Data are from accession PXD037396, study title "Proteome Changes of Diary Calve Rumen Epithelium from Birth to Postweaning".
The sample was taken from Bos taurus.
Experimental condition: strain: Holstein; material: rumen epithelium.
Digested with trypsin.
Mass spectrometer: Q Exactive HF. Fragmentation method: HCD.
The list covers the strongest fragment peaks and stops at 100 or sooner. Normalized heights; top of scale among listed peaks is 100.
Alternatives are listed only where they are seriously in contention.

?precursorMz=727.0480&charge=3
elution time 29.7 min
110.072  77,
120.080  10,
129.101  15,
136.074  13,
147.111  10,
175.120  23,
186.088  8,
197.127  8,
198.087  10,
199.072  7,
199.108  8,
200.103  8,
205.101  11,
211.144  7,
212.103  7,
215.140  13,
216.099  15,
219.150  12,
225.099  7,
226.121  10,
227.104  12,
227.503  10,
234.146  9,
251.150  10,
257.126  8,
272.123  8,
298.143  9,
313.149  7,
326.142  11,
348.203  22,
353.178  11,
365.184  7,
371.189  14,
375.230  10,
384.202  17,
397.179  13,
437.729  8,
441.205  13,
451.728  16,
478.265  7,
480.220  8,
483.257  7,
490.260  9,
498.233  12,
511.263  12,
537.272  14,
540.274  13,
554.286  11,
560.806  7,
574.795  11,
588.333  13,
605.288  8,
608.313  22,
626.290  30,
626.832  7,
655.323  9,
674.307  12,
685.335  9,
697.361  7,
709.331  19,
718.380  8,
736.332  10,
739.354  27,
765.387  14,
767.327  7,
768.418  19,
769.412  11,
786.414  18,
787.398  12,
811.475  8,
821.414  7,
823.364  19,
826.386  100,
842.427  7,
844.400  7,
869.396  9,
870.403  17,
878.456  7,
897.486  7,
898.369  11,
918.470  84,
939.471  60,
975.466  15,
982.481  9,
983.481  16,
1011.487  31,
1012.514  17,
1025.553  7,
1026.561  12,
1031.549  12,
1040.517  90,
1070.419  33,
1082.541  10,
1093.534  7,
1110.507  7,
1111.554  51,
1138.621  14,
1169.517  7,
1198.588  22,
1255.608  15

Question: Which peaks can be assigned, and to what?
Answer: {"y1+ +K": 147.11, "y2+ +S": 234.15, "y3+ +M": 365.18, "y4+ +L": 478.27, "y7+ +SQQ": 821.41, "y8+ +P": 918.47, "y9+ +L": 1031.55, "y12++ +PQH": 697.36, "b3+ +FVH": 384.20, "b7+": 786.41, "b10++ +PQH": 574.80, "b14++": 787.40, "y1-H2O+": 129.10, "b6-H2O+": 655.32, "b15-H2O++": 842.43, "a2+": 219.15, "int PSQ": 313.15, "int HST": 326.14, "int HLP": 348.20, "int PSQQ": 441.21, "int PSQQLM": 685.34, "immonium H": 110.07, "immonium F": 120.08}

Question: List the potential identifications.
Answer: FVHSTTLPQHLPSQQLMSK (prob. 99%)
Further peaks fit a co-eluting peptide: AGAGSATLSMAYAGAR (2+), giving y1+ 175.12, b3+ 200.10, b4+ 257.13, y5+ 537.27, y6+ 608.31, y7+ 739.35, y8+ 826.39, y9+ 939.47, y10+ 1040.52, y11+ 1111.55, y12+ 1198.59, y13+ 1255.61